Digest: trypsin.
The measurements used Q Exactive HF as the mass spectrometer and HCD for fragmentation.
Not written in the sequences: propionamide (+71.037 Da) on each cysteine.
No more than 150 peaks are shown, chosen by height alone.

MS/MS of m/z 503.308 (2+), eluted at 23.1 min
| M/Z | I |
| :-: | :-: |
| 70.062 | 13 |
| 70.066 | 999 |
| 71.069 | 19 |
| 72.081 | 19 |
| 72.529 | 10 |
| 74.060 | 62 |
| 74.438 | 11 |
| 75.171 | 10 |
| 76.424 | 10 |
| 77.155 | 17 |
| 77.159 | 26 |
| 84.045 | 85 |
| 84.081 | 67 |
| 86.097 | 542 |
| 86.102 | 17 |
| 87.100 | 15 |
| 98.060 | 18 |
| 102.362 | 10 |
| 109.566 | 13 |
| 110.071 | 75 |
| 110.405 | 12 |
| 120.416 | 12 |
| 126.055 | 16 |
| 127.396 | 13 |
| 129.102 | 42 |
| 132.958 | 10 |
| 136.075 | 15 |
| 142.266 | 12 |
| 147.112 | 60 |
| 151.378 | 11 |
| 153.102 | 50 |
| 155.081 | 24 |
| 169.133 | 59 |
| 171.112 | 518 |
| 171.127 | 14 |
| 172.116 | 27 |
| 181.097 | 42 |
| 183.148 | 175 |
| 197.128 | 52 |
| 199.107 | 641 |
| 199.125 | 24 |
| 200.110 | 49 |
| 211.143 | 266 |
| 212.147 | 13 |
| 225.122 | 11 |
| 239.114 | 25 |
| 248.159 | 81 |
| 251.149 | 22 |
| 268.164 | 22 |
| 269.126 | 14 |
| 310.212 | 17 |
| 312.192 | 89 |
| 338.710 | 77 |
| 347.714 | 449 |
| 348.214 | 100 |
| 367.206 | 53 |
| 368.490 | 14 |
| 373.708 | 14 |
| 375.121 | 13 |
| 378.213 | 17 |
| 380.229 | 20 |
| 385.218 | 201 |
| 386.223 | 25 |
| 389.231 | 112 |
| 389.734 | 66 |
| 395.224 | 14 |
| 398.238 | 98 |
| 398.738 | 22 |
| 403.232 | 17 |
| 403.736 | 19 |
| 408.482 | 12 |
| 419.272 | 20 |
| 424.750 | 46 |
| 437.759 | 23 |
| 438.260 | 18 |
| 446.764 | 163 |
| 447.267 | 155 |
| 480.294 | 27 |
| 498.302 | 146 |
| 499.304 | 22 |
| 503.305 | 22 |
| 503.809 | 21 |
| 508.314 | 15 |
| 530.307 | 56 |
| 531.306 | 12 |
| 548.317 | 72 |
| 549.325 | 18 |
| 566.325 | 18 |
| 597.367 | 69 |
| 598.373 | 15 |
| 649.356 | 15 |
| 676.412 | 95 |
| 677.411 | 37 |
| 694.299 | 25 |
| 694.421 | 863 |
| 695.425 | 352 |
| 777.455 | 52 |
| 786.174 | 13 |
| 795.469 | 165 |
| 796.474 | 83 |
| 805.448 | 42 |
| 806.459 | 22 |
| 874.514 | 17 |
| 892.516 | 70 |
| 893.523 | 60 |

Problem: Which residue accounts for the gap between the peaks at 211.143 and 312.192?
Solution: Subtraction gives 101.049, which matches the residue mass of threonine (T) (101.048).

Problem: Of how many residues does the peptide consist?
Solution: 9 residues long.

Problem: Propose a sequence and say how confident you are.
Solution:
1. IPTPVIHTK (confidence 99%)

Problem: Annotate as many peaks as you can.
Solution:
  70.066 immonium P
  71.069 immonium P+i
  72.081 immonium V
  74.060 immonium T
  84.081 immonium K-NH3
  86.097 immonium L/I
  87.100 immonium L/I+i
  110.071 immonium H
  129.102 y1-H2O
  147.112 y1
  169.133 internal PV-CO
  171.112 internal PT-CO
  172.116 internal PT-CO+i
  181.097 internal PT-H2O
  183.148 a2
  197.128 internal PV
  199.107 internal PT
  200.110 internal PT+i
  211.143 b2
  212.147 b2+i
  239.114 internal HT
  248.159 y2
  251.149 internal IH
  310.212 internal PVI
  312.192 b3
  338.710 y6-H2O²⁺
  347.714 y6²⁺
  348.214 y6²⁺+i
  367.206 y3-H2O
  385.218 y3
  386.223 y3+i
  389.231 y7-H2O²⁺
  389.734 y7-H2O²⁺+i
  395.224 internal PTPV
  398.238 y7²⁺
  398.738 y7²⁺+i
  437.759 y8-H2O²⁺
  438.260 y8-H2O²⁺+i
  446.764 y8²⁺
  447.267 internal PVIH
  480.294 y4-H2O
  498.302 y4
  499.304 y4+i
  503.305 prec²⁺
  503.809 prec²⁺+i
  508.314 b5
  548.317 internal PVIHT
  549.325 internal PVIHT+i
  597.367 y5
  598.373 y5+i
  676.412 y6-H2O
  677.411 y6-H2O+i
  694.421 y6
  695.425 y6+i
  777.455 y7-H2O
  795.469 y7
  796.474 y7+i
  874.514 y8-H2O
  892.516 y8
  893.523 y8+i

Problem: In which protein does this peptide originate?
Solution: Creatine kinase U-type, mitochondrial (CKMT1A, P12532), residues 408 to 416.

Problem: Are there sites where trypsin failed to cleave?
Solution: No missed cleavages.

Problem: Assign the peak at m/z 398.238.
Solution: Identity of m/z 398.238: y7²⁺ - the last 7 residues (TPVIHTK), charge 2+.

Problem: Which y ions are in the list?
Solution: y1, y2, y3, y4, y5, y6, y7 and y8.